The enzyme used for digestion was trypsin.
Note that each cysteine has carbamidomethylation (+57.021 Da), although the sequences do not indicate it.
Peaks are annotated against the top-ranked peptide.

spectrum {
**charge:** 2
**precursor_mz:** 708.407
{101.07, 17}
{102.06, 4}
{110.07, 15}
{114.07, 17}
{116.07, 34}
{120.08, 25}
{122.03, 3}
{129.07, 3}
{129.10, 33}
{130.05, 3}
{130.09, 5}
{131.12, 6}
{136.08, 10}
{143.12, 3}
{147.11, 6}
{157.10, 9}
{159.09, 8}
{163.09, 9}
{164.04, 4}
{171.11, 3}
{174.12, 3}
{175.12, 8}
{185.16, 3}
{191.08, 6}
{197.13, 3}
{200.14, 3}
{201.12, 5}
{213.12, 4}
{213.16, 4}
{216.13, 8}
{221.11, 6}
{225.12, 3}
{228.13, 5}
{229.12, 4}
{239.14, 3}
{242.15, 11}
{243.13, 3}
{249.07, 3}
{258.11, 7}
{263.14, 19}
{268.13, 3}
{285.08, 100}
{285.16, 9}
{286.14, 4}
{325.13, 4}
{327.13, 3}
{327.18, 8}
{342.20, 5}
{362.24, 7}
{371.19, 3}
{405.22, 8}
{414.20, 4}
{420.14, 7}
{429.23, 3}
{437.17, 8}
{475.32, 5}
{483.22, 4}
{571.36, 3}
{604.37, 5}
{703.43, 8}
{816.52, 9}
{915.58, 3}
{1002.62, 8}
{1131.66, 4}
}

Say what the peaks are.
101.07 [Imm-Q], 102.06 [Imm-E], 129.10 [a1], 130.09 [y1-NH3], 147.11 [y1], 157.10 [b1], 268.13 [b2-NH3], 285.16 [b2], 342.20 [IVE internal], 362.24 [y3], 414.20 [b3], 429.23 [ESVI internal], 475.32 [y4], 483.22 [b4-H2O], 604.37 [y5], 703.43 [y6], 816.52 [y7], 915.58 [y8], 1002.62 [y9], 1131.66 [y10]

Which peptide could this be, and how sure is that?
(carb)-LQESVIVEISKK
Estimated probability: 0.90

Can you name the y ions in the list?
y1, y3, y4, y5, y6, y7, y8, y9 and y10.

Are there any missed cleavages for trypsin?
After K11; 1 in total.

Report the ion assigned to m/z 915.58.
m/z: 915.58 | Ion: y8 | Description: the last 8 residues (VIVEISKK), charge 1+

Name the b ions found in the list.
b1, b2 and b3.